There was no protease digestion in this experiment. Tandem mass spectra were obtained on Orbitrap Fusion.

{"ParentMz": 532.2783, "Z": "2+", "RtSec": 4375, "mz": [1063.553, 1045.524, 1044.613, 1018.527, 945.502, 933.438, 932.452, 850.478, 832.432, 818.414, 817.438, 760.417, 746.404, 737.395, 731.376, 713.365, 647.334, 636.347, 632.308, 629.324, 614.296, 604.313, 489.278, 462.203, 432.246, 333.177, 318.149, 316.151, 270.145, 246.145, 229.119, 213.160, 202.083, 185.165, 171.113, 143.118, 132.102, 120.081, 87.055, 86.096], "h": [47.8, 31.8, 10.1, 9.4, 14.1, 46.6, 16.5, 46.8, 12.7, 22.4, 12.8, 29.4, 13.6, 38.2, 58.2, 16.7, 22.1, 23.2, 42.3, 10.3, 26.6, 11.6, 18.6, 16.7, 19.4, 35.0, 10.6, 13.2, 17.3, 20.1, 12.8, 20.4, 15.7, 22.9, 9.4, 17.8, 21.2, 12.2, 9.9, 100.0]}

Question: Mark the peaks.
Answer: 132.102 (y1 +L), 246.145 (y2 +N), 333.177 (y3 +S), 432.246 (y4 +V), 746.404 (y8), 171.113 (b2 +GL), 318.149 (b3 +M[Oxidation]), 462.203 (b5 +GS), 632.308 (b7 +GI), 731.376 (b8 +V), 818.414 (b9 +S), 932.452 (b10 +N), 229.119 (y2-NH3), 316.151 (y3-NH3), 614.296 (b7-H2O), 713.365 (b8-H2O), 143.118 (a2), 604.313 (a7), 1063.553 (precursor), 202.083 (int(SN)), 86.096 (imm. L/I), 87.055 (imm. N)

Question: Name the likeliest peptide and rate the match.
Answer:
  GLM[Oxidation]GSGIVSNL: secure
Likely interfering peptide: VLLTFGSVRA (2+), giving 213.160 (b2), 489.278 (y5), 636.347 (y6), 737.395 (y7), 850.478 (y8)